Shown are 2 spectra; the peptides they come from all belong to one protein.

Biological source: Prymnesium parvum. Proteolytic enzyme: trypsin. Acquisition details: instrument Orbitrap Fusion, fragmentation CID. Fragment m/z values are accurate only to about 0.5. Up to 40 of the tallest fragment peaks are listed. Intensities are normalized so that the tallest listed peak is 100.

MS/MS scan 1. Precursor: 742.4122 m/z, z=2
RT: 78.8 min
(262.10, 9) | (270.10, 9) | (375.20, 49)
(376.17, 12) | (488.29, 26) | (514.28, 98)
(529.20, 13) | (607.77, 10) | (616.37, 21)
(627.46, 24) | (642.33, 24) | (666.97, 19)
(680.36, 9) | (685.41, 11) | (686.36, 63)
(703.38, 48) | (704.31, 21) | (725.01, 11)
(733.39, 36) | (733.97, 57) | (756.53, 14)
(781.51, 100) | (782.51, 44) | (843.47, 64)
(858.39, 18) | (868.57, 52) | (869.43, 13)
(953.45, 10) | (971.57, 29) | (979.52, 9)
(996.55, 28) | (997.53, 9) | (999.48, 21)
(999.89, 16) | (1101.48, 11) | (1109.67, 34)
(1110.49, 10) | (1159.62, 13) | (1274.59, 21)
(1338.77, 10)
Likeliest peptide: NFILQSPPAQQLK - high, 99%
Explained peaks:
(262.10, 9) [b2] | (270.10, 9) [?] | (375.20, 49) [b3]
(376.17, 12) [b3 iso1] | (488.29, 26) [b4] | (514.28, 98) [?]
(529.20, 13) [?] | (607.77, 10) [?] | (616.37, 21) [b5]
(627.46, 24) [?] | (642.33, 24) [?] | (666.97, 19) [?]
(680.36, 9) [?] | (685.41, 11) [b6-H2O or y12++] | (686.36, 63) [b6-NH3]
(703.38, 48) [b6] | (704.31, 21) [b6 iso1] | (725.01, 11) [?]
(733.39, 36) [parent-H2O++] | (733.97, 57) [?] | (756.53, 14) [?]
(781.51, 100) [y7] | (782.51, 44) [y7 iso1] | (843.47, 64) [?]
(858.39, 18) [?] | (868.57, 52) [y8] | (869.43, 13) [y8 iso1]
(953.45, 10) [?] | (971.57, 29) [?] | (979.52, 9) [y9-NH3]
(996.55, 28) [y9] | (997.53, 9) [y9 iso1] | (999.48, 21) [?]
(999.89, 16) [?] | (1101.48, 11) [?] | (1109.67, 34) [y10]
(1110.49, 10) [y10 iso1] | (1159.62, 13) [?] | (1274.59, 21) [?]
(1338.77, 10) [?]

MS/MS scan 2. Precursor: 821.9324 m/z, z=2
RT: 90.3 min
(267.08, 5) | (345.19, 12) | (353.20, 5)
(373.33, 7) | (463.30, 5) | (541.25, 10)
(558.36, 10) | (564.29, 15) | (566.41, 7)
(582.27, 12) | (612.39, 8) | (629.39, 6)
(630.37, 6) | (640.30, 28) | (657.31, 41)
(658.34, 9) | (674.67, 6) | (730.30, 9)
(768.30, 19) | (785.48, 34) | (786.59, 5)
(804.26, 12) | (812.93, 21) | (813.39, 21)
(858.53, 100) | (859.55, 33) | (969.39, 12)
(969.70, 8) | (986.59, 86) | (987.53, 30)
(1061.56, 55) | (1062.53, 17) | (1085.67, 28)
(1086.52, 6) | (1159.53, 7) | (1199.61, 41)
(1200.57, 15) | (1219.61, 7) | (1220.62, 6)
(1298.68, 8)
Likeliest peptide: LAC(+57.02)VNVQPMDAALLK - high, 99%
Explained peaks:
(267.08, 5) [?] | (345.19, 12) [b3] | (353.20, 5) [?]
(373.33, 7) [y3] | (463.30, 5) [?] | (541.25, 10) [b5-NH3]
(558.36, 10) [b5] | (564.29, 15) [?] | (566.41, 7) [?]
(582.27, 12) [?] | (612.39, 8) [y6-H2O] | (629.39, 6) [a6]
(630.37, 6) [y6] | (640.30, 28) [b6-NH3] | (657.31, 41) [b6]
(658.34, 9) [b6 iso1] | (674.67, 6) [?] | (730.30, 9) [y13++]
(768.30, 19) [?] | (785.48, 34) [b7] | (786.59, 5) [b7 iso1]
(804.26, 12) [?] | (812.93, 21) [parent-H2O++] | (813.39, 21) [?]
(858.53, 100) [y8] | (859.55, 33) [y8 iso1] | (969.39, 12) [?]
(969.70, 8) [y9-NH3] | (986.59, 86) [y9] | (987.53, 30) [y9 iso1]
(1061.56, 55) [?] | (1062.53, 17) [?] | (1085.67, 28) [y10]
(1086.52, 6) [y10 iso1] | (1159.53, 7) [?] | (1199.61, 41) [y11 or b11]
(1200.57, 15) [?] | (1219.61, 7) [?] | (1220.62, 6) [?]
(1298.68, 8) [y12]

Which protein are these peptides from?
F-actin-capping protein subunit alpha (AB1Y20_008892, A0AB34K013).

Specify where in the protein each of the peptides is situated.
NFILQSPPAQQLK (18-30), LACVNVQPMDAALLK (101-115).

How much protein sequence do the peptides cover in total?
Of 293 residues, they cover 28 (10%).